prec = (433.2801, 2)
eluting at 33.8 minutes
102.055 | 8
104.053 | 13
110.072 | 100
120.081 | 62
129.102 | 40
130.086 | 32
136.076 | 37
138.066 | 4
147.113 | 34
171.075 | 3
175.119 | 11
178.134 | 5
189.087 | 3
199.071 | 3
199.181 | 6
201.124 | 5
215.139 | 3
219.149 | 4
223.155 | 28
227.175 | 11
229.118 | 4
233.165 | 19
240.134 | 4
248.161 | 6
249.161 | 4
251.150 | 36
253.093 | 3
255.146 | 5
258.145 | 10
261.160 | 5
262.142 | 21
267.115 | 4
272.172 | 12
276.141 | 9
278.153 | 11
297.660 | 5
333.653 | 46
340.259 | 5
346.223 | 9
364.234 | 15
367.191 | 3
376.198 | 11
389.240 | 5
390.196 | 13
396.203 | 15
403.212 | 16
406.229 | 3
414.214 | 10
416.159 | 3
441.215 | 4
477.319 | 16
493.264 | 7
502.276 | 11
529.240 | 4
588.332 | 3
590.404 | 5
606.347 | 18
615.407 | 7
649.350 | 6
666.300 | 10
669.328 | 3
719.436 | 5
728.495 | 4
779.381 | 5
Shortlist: {"HLILLEK": "99%"}
Mods: none
Bond coverage: 6 of 6
Measured neutral mass: 864.546 Da
Order not fixed by the main ion series: none
Annotated peaks:
y1 147.11
y3 389.24
y5 615.41
y6 728.50
b2 251.15
b3 364.23
b4 477.32
b5 590.40
y1-H2O 129.10
y1-NH3 130.09
y2-H2O 258.15
b3-H2O 346.22
a2 223.16
internal LIL 340.26
imm(E) 102.06
imm(H) 110.07

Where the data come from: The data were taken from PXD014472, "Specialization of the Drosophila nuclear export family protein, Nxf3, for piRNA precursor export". The sample material stems from Drosophila melanogaster. The study asks how piRNA precursors from dual-strand clusters in Drosophila ovaries are exported from the nucleus, and identifies Bootlegger and Nxf3 as required factors. Nxf3 was immunoprecipitated from wild-type ovaries and its co-purifying proteins were identified by mass spectrometry. The sample: strain: w1118; material: ovary; genotype: wild type (control); time: 3-5 days old; treatment: Nxf3 immunoprecipitation; extract: anti-Nxf3 immunoprecipitate, on-bead trypsin digest. enzyme=trypsin. The spectra come from Q Exactive HF, and fragmentation was by HCD.